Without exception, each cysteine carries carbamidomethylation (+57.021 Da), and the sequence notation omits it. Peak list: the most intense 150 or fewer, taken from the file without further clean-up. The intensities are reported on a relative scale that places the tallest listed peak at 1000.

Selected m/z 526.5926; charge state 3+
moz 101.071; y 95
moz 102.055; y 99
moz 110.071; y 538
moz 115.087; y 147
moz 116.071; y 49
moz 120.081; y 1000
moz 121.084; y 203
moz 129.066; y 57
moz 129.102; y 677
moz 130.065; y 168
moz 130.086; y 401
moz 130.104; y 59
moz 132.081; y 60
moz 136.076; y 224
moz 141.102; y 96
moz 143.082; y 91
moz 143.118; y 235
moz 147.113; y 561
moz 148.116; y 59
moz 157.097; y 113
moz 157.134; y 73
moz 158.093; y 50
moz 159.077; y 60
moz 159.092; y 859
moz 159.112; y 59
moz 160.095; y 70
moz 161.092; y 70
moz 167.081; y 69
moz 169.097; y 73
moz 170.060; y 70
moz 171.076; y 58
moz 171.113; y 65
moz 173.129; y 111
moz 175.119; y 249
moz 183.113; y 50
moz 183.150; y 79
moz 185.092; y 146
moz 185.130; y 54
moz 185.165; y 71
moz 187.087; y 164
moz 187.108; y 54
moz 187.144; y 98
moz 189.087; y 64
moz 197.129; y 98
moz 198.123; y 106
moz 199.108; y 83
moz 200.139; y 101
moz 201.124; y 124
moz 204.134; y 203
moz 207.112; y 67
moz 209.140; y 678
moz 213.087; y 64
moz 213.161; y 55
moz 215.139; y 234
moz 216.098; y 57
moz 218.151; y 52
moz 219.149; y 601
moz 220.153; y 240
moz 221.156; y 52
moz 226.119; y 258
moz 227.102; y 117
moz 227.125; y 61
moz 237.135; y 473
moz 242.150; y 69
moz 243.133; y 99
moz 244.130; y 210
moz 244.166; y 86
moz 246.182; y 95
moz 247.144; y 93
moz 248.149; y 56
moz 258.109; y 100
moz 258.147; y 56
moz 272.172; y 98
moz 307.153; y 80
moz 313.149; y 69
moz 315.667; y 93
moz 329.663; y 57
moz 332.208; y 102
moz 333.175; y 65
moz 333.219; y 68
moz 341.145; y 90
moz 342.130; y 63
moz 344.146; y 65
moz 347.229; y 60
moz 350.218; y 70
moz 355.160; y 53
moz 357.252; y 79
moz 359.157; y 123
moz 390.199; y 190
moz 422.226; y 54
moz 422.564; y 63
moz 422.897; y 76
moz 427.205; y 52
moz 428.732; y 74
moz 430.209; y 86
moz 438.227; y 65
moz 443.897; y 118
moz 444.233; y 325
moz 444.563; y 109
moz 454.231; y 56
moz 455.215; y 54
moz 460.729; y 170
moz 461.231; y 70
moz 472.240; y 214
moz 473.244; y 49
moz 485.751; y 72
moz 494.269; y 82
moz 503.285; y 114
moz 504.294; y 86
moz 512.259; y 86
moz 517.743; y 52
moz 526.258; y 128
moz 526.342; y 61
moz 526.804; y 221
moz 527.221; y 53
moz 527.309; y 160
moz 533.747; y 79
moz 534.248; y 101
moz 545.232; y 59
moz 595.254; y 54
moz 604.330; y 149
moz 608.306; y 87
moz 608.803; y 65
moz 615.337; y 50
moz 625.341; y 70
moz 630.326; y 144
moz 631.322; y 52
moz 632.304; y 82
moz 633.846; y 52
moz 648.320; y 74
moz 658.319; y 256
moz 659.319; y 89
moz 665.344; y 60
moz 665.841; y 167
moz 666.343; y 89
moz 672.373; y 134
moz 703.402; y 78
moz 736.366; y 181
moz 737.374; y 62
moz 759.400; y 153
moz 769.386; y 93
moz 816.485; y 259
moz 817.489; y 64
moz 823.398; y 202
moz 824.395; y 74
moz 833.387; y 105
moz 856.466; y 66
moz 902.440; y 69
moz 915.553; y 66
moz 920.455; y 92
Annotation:
mz,ion
147.113,y1 +K
246.182,y2 +V
347.229,y3 +T
494.269,y4 +M(ox)
736.366,y7 +GGQ
823.398,y8 +S
920.455,y9 +P
460.729,y9^2+
244.130,b2 +KD
359.157,b3 +D
472.240,b4 +I
658.319,b5 +W
329.663,b5^2+
129.102,y1-H2O
130.086,y1-NH3
759.400,y8-CH4SO
902.440,y9-H2O
428.732,y9-CH4SO^2+
226.119,b2-H2O
227.102,b2-NH3
341.145,b3-H2O
342.130,b3-NH3
171.076,b3-H2O^2+
454.231,b4-H2O
455.215,b4-NH3
533.747,b10-H2O^2+
534.248,b10-NH3^2+
630.326,a5
344.146,internal-DDI
101.071,immonium Q
159.092,immonium W
130.104,y1-H2O isotope
148.116,y1 isotope
160.095,immonium W isotope
461.231,y9^2+ isotope
473.244,b4 isotope
659.319,b5 isotope
737.374,y7 isotope
824.395,y8 isotope
Best match: KDDIWPSGGQM(ox)TVK (99%)
Calculated mass: 1576.7555 Da
Share of listed intensity explained: 31%
Backbone bonds with an ion: 10 of 13
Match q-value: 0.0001
Protein's organism: Homo sapiens
Order taken from the database: K1-D2, G8-Q10

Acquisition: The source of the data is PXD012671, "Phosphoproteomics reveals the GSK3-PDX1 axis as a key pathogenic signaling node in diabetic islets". The study covers Homo sapiens and Mus musculus. Sample conditions: material: pancreatic islets. Peptides were generated by digestion with trypsin. Acquisition: HCD on Q Exactive.